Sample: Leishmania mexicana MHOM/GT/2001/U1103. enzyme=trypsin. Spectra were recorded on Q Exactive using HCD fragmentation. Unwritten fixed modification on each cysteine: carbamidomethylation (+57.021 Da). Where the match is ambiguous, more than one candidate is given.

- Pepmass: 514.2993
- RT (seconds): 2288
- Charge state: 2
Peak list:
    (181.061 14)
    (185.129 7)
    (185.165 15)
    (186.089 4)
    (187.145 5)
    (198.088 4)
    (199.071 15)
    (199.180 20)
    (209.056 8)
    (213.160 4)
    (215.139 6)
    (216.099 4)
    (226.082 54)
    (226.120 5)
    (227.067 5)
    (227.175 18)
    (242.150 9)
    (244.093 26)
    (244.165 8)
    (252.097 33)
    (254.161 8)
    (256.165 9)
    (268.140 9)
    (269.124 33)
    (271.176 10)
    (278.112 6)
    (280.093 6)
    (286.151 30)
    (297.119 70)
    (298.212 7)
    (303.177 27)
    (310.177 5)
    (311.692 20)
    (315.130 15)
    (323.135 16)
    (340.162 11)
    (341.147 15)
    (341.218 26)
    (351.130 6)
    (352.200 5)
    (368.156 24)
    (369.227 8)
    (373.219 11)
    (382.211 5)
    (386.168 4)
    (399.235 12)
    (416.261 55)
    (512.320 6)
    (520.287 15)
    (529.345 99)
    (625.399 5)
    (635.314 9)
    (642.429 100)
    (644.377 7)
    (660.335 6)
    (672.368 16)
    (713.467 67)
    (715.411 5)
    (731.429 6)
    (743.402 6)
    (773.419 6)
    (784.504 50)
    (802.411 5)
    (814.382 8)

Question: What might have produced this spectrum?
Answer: ENAALLIQR
ID confidence: almost certain
Not ruled out: n/a

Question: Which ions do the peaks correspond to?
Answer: 185.129 -> internal AL, 186.089 -> internal NA, 199.180 -> internal LL-CO, 216.099 -> a2+, 226.082 -> b2-H2O+, 227.067 -> b2-NH3+, 227.175 -> internal LL, 242.150 -> internal IQ, 244.093 -> b2+, 256.165 -> internal AAL, 286.151 -> y2-NH3+, 297.119 -> b3-H2O+, 298.212 -> internal ALL, 303.177 -> y2+, 315.130 -> b3+, 368.156 -> b4-H2O+, 386.168 -> b4+, 399.235 -> y3-NH3+, 416.261 -> y3+, 512.320 -> y4-NH3+, 529.345 -> y4+, 625.399 -> y5-NH3+, 642.429 -> y5+, 713.467 -> y6+, 784.504 -> y7+

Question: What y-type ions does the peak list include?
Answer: y2, y3, y4, y5, y6 and y7.

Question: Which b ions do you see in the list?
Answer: b2, b3 and b4.

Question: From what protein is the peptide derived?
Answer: Uncharacterized protein (LMXM_09_1510, E9AN04), residues 926 to 934.

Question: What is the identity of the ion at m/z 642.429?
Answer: m/z 642.429 is identified as y5+, representing the last 5 residues (LLIQR), charge 1+.